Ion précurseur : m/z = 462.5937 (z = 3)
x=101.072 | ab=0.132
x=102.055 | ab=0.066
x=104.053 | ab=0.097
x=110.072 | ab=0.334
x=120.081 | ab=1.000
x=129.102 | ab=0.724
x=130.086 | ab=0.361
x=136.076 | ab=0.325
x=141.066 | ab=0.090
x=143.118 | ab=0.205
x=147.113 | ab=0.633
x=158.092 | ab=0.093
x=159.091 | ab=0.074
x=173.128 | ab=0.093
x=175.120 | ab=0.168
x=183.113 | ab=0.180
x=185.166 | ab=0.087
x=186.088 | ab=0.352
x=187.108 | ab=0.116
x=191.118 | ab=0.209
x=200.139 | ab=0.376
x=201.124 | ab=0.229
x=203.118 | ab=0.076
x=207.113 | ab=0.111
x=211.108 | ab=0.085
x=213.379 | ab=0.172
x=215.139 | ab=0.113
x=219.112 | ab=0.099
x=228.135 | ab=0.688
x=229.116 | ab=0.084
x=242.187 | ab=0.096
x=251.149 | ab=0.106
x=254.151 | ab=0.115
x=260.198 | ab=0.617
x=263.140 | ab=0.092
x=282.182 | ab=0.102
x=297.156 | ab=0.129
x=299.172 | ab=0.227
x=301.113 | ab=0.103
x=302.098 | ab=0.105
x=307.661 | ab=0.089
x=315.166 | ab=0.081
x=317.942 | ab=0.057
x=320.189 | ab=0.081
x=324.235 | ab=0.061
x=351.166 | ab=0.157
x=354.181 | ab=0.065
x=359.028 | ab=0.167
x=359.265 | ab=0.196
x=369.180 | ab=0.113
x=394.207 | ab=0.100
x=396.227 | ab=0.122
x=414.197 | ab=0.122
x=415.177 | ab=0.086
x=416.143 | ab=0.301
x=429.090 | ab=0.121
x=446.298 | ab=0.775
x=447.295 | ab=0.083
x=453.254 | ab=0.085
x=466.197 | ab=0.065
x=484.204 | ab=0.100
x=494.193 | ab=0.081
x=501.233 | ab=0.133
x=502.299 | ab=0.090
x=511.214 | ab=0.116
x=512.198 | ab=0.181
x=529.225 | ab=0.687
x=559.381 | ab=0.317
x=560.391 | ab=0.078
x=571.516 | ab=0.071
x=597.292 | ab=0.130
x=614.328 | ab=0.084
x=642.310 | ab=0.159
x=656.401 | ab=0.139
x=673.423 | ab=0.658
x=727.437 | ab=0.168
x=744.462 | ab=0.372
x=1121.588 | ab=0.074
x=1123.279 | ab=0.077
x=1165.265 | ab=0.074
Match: INADDIANISVLK
Estimated probability: 99%
PTMs: none | Precursor error: +2.2 ppm | Bonds covered: 11 of 12 | Observed mass: 1384.759 Da | Residues whose order the peaks leave open: I1-N2
Ions assigned: 147.113 y1 | 260.198 y2 | 359.265 y3 | 446.298 y4 | 559.381 y5 | 673.423 y6 | 744.462 y7 | 228.135 b2 | 299.172 b3 | 414.197 b4 | 529.225 b5 | 642.310 b6 | 129.102 y1-H2O | 130.086 y1-NH3 | 242.187 y2-H2O | 215.139 y4-NH3^2+ | 656.401 y6-NH3 | 727.437 y7-NH3 | 211.108 b2-NH3 | 511.214 b5-H2O | 512.198 b5-NH3 | 200.139 a2 | 501.233 a5 | 158.092 internal NA-CO | 173.128 internal IS-CO | 183.113 internal IS-H2O | 186.088 internal NA | 187.108 internal SV | 201.124 internal IS | 229.116 internal DI | 297.156 internal NIS-H2O | 301.113 internal NAD | 302.098 internal ADD | 315.166 internal NIS | 416.143 internal NADD

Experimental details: The sample analysed here came from Maribacter sp. MAR_2009_72. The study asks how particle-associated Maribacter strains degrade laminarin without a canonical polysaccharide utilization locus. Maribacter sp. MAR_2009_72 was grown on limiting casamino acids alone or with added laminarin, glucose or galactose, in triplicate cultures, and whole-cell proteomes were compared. The sample: strain: MAR_2009_72 (DSM 29384); material: cells; medium: HaHa_100V with 0.3 g/L casamino acids; treatment: galactose; dose: 2 g/L; time: harvest at OD600 0.25. The protein sample was treated with trypsin for digestion. Instrument: Q Exactive HF (fragmentation by HCD).